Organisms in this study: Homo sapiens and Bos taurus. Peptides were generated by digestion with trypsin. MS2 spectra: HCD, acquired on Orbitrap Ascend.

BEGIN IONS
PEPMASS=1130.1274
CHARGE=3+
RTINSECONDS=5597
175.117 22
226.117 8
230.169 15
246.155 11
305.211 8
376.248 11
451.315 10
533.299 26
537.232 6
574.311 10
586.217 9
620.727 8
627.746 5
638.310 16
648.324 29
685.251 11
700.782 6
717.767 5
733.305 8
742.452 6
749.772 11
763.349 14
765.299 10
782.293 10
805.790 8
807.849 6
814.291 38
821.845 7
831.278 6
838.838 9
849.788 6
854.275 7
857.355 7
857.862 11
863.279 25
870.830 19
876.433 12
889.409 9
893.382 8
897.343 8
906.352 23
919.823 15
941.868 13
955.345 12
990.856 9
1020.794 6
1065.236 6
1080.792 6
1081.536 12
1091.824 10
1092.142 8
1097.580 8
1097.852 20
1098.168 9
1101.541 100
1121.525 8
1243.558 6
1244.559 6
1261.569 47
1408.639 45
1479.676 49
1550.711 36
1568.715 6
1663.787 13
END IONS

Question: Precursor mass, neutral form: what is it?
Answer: Evaluating 3 × (m/z − 1.00728) gives 3387.360 Da.

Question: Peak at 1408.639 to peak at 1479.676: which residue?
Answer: Here the gap is 71.037, a match for alanine (A) with its residue mass of 71.037.

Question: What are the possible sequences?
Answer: (tmtpro)-AM(ox)DNHS(ph)DS(ph)EEELAAFC(cam)PQLDDSTVAR
Probability correct: 99%
Could also be: none

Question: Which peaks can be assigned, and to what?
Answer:
175.117,y1+
246.155,y2+
533.299,y5+
648.324,y6+
763.349,y7+
876.433,y8+
1101.541,y10+
1261.569,y11+
1408.639,y12+
1479.676,y13+
1550.711,y14+
1663.787,y15+
376.248,b1+
638.310,b3+
889.409,b5+
586.217,b7++
863.279,b11++
919.823,b12++
955.345,b13++
990.856,b14++
1243.558,y11-H2O+
574.311,b3-CH4SO+
537.232,b7-H3PO4++
620.727,b8-H3PO4++
685.251,b9-H3PO4++
749.772,b10-H3PO4++
814.291,b11-H3PO4++
854.275,b11-H2O++
870.830,b12-H3PO4++
906.352,b13-H3PO4++
941.868,b14-H3PO4++
226.117,internal-PQ
305.211,intact tag
1244.559,y11-H2O+ M+1

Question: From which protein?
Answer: Reticulophagy regulator 3 (RETREG3, Q86VR2, Homo sapiens), residues 253 to 278.

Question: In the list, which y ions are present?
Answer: y1, y2, y5, y6, y7, y8, y10, y11, y12, y13, y14 and y15.

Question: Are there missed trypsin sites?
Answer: Count: 0.